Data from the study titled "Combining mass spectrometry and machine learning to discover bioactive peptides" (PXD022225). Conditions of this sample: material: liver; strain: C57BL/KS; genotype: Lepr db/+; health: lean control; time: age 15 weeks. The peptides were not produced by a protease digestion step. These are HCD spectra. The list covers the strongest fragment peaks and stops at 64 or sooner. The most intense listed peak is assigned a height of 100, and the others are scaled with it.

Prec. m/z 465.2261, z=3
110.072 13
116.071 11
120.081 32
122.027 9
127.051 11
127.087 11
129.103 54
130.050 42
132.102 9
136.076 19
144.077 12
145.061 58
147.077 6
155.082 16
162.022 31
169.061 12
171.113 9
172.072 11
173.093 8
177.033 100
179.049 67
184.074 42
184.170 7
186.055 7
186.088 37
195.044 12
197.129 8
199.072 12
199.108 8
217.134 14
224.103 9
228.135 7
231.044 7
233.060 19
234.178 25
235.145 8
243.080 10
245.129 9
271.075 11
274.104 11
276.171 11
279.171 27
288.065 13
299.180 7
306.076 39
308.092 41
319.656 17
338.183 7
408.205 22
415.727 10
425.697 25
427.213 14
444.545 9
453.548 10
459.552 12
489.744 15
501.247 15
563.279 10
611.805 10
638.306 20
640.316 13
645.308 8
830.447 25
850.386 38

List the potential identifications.
NGPFKPDHYRY
Match confidence: 99%

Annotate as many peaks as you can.
850.39 y6, 120.08 imm(F), 425.70 y6^2+, 408.21 y9^3+, 638.31 y4, 136.08 imm(Y), 319.66 y4^2+, 501.25 y3, 489.74 y7^2+, 427.21 y10^3+, 640.32 y10^2+, 110.07 imm(H), 144.08 a2, 459.55 precursor-17^3+, 172.07 b2, 563.28 y8^2+, 611.81 y9^2+, 338.18 y2